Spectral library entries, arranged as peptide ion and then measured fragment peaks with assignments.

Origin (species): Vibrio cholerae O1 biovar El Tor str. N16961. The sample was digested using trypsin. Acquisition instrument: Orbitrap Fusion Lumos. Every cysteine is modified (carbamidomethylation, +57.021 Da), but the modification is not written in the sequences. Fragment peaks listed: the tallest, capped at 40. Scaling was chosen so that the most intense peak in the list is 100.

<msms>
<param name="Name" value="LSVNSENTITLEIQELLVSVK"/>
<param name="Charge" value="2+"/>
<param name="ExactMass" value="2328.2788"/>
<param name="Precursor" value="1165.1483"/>
<mz>147.113 187.108 201.123 202.082 214.119 246.182 282.182 301.151 313.115 331.125 333.214 371.194 414.234 432.282 484.281 499.212 528.202 545.365 613.318 658.450 714.375 726.409 787.495 809.424 810.359 827.440 828.402 845.402 915.551 922.521 940.529 941.513 1028.635 1042.532 1157.677 1270.763 1371.811 1484.897 1585.942 1699.983</mz>
<intensity>18 9 19 17 11 10 23 17 10 14 57 17 10 35 12 11 11 35 19 21 13 17 19 16 12 27 13 9 29 13 22 10 34 10 48 37 100 29 16 13</intensity>
<label>"y1" "internal SV" "b2" "internal NS" "internal VN" "y2" "b3-18" "internal SVN" "internal NSE-18" "internal NSE" "y3" "internal EIQ" "b4" "y4" "" "" "" "y5" "" "y6" "" "" "y7" "" "" "" "" "b8" "y8" "" "" "" "y9" "" "y10" "y11" "y12" "y13" "y14" "y15"</label>
</msms>
Reliability: firm